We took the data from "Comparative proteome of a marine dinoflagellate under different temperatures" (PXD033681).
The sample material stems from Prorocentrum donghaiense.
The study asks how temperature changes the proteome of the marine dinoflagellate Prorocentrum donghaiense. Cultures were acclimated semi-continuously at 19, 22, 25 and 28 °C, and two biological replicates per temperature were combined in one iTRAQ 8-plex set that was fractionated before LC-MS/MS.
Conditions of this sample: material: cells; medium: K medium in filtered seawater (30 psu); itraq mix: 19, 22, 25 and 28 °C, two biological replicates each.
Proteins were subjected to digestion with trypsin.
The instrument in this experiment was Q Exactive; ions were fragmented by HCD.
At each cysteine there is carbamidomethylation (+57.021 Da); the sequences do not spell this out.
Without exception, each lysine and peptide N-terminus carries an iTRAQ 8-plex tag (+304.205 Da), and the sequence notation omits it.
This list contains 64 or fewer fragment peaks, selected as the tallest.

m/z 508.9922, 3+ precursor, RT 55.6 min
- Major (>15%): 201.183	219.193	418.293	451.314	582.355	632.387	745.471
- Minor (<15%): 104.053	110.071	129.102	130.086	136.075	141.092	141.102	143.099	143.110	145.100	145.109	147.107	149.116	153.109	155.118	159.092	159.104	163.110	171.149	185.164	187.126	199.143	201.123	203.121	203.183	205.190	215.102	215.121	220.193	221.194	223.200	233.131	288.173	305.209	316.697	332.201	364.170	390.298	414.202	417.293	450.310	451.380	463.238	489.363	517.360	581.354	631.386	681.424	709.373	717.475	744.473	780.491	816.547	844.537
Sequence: IVDIVVMK (prob. 99%)
Modifications: only the fixed ones
Elemental formula: C56[13C]14H125N15[15N]2O17S
Calculated mass: 1523.9570 Da
Bond coverage: 7 of 7
Source protein: RRM domain-containing protein (PCOR1329_LOCUS28100, A0ABN9SEU9)
Residues: 24-31
Observed mass: 1523.955 Da
Order taken from the database: none
Fragment annotation: 632.387: b3, 451.314: y1, 745.471: b4, 418.293: b1, 582.355: y2, 681.424: y3, 844.537: b5, 305.209: intact tag, 517.360: b2, 104.053: Imm-M, 215.102: int VD, 390.298: a1, 171.149: int VV-28, 717.475: a4, 816.547: a5, 780.491: y4, 489.363: a2, 199.143: int VV